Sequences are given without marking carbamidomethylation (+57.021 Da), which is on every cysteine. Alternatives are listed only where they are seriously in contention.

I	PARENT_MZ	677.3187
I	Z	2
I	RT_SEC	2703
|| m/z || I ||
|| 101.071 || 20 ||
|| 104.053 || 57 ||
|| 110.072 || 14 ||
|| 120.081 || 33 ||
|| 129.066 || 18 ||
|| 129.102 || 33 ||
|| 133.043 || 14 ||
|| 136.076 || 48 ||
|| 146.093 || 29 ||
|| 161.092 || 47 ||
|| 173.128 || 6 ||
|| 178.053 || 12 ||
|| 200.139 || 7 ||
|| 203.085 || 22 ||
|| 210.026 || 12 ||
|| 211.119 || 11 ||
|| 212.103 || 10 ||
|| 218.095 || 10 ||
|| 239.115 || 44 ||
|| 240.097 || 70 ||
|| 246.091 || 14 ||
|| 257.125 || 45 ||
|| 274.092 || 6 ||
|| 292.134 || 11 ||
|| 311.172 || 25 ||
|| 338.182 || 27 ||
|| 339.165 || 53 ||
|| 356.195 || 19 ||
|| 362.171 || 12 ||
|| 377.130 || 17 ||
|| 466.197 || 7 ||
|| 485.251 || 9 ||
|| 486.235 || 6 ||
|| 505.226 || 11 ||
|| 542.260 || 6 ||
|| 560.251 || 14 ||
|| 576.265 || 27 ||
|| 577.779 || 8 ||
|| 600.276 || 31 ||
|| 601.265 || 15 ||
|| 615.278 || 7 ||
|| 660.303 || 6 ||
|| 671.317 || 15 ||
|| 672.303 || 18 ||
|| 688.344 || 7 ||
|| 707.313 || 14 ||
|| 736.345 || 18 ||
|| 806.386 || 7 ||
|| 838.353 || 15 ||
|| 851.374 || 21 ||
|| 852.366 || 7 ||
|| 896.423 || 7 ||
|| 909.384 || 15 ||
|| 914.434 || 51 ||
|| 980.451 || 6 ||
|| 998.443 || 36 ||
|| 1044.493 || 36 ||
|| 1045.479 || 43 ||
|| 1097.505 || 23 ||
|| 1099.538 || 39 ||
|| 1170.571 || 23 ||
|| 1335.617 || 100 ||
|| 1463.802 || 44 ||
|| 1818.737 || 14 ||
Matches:
#1 QQVFDAKNMMAA: near certain, 99%
Modified residues: none | Mass error: +0.9 ppm | Cleavages seen: 6 of 11 | From protein: Tubulin beta chain (TUBB, P07437) | Order not shown by the fragments: A6-M9
Marked peaks: a1 = 101.071, imm(M) = 104.053, imm(F) = 120.081, y2 = 161.092, internal AK = 200.139, internal MA = 203.085, internal NM-CO = 218.095, b2-H2O = 239.115, b2-NH3 = 240.097, internal NM = 246.091, b2 = 257.125, y3 = 292.134, b3-H2O = 338.182, b3-NH3 = 339.165, b3 = 356.195, internal VFD = 362.171, internal NMM = 377.130, b4-H2O = 485.251, b4-NH3 = 486.235, internal KNMM = 505.226, b5-H2O = 600.276, b5-NH3 = 601.265, b6-H2O = 671.317, b6-NH3 = 672.303, y7 = 736.345, y8 = 851.374, b8-NH3 = 914.434, y9 = 998.443, b9-H2O = 1044.493, b9-NH3 = 1045.479, y10 = 1097.505

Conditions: Biological source: Homo sapiens. Recorded for this sample: material: blood plasma; extract: acetonitrile precipitation and HLB solid-phase extraction (peptides). Keep in mind that nobody digested this sample with a protease before measuring it. The experiment used Q Exactive as its mass spectrometer.